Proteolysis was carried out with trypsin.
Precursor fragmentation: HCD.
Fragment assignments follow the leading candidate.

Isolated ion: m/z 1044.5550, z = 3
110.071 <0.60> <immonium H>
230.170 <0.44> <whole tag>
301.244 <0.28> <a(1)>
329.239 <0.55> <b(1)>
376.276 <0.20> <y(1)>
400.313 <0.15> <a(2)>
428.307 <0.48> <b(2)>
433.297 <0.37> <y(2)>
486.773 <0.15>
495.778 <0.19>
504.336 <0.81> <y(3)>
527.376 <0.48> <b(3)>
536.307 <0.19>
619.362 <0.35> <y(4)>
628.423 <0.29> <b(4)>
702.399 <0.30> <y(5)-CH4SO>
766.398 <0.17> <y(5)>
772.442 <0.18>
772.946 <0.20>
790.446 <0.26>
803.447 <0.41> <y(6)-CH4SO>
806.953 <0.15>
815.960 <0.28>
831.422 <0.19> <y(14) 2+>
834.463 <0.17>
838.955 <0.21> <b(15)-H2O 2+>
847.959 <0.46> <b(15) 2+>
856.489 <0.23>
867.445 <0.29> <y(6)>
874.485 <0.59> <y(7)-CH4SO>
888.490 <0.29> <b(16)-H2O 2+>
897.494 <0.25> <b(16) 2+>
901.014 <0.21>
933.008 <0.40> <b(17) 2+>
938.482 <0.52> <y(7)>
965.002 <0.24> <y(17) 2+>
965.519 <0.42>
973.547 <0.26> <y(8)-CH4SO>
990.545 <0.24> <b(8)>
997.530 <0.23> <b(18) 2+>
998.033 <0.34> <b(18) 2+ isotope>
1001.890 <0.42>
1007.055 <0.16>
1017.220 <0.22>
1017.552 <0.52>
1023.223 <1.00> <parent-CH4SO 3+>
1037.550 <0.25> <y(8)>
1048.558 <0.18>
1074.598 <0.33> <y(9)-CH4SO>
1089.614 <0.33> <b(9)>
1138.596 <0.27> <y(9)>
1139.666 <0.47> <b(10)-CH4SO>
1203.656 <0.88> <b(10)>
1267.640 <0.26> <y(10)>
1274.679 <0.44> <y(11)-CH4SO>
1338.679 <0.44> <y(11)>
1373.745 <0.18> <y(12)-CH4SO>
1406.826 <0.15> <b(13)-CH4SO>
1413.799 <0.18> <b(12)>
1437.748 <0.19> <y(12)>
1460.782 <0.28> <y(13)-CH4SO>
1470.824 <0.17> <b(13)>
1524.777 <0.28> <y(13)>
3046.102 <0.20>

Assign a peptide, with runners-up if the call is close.
[TMT6plex]-VVVTGM[Oxidation]GTVNPLGHSVAETVATM[Oxidation]DAGK[TMT6plex]
Chance of being right: 99%
Lower-ranked matches: none in contention